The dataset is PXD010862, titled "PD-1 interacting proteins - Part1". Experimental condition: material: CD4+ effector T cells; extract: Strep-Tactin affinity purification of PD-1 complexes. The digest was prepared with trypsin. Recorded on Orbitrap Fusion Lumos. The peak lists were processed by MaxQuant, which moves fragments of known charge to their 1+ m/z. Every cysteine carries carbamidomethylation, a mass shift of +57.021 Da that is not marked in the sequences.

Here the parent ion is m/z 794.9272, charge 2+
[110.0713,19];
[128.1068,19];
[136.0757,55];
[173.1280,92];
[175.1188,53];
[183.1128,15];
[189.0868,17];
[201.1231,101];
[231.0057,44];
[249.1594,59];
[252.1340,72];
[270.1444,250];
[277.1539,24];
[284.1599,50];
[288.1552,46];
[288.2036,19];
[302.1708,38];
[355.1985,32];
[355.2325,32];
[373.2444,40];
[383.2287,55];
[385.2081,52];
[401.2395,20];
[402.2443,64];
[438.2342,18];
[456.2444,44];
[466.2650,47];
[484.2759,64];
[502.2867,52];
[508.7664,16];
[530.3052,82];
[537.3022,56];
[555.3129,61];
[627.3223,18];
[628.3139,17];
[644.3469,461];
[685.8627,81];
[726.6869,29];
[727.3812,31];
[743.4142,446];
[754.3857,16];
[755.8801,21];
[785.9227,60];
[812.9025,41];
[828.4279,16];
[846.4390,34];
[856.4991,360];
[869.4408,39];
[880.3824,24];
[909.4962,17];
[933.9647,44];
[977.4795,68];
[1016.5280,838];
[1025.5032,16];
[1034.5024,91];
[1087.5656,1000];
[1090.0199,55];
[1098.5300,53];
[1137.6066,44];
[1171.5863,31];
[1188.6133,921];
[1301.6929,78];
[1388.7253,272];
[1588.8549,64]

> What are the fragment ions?
ion	m/z
y1	175.1188
y2	288.2036
y3	402.2443
y4	530.3052
y5	644.3469
y6	743.4142
y7	856.4991
y8	1016.5280
y8^2	508.7664
y9	1087.5656
y10	1188.6133
y11	1301.6929
y12	1388.7253
b2	201.1231
b3	288.1552
b4	401.2395
b5	502.2867
b8	846.4390
y5-NH3	627.3223
y10-NH3	1171.5863
y12-H2O^2	685.8627
b2-H2O	183.1128
b3-H2O	270.1444
b4-H2O	383.2287
b5-H2O	484.2759
b6-H2O	555.3129
b8-H2O	828.4279
a2	173.1280
a4	373.2444
precursor-H2O^2	785.9227
precursor	1588.8549
int TS	189.0868
int TSL-H2O	284.1599
int TSL	302.1708

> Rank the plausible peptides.
#1 VTSLTACLVNQNLR - confident

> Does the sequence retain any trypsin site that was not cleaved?
Missed cleavages: none.

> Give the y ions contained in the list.
y1, y2, y3, y4, y5, y6, y7, y8, y9, y10, y11 and y12.

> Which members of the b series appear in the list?
b2, b3, b4, b5 and b8.